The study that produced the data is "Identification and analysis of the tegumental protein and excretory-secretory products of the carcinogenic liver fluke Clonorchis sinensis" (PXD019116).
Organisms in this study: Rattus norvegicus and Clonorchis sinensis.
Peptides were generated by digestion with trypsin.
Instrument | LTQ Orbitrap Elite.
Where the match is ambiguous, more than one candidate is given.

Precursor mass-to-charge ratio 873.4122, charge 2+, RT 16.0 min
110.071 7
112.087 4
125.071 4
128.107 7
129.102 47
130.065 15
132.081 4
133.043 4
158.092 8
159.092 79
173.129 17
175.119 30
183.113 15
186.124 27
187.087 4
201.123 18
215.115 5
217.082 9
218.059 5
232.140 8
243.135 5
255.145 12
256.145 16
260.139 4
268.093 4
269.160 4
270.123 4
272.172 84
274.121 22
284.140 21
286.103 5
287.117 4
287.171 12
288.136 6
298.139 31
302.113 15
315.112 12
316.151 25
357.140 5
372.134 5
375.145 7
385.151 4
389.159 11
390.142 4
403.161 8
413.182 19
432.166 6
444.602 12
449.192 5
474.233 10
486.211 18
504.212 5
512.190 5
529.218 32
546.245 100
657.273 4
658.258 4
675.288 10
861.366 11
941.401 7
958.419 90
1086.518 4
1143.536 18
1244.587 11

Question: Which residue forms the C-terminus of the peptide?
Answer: Residue: arginine (R).

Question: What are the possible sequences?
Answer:
- VTDWTGKPWEPGC[+57.0215]GR (prob. 99%)

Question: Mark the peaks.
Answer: 175.12: y1 +R, 232.14: y2 +G, 449.19: y4 +GC[+57.0215], 546.25: y5 +P, 675.29: y6 +E, 861.37: y7 +W, 958.42: y8 +P, 1086.52: y9 +K, 1143.54: y10 +G, 1244.59: y11 +T, 201.12: b2 +VT, 316.15: b3 +D, 158.09: y1-17, 215.12: y2-17, 375.15: y3-17, 432.17: y4-17, 529.22: y5-17, 657.27: y6-18, 658.26: y6-17, 941.40: y8-17, 183.11: b2-18, 298.14: b3-18, 173.13: a2, 186.12: int. GK, 217.08: int. TD, 218.06: int. GC[+57.0215], 256.15: int. PW-28, 260.14: int. WT-28, 269.16: int. TGK-18, 270.12: int. WT-18, 274.12: int. DW-28, 284.14: int. PW, 287.17: int. TGK, 288.14: int. WT, 302.11: int. DW, 315.11: int. PGC[+57.0215], 372.13: int. PGC[+57.0215]G, 385.15: int. TDW-18, 403.16: int. TDW, 413.18: int. PWE, 504.21: int. TDWT, 112.09: Imm-R-17, 133.04: Imm-C(cam), 159.09: Imm-W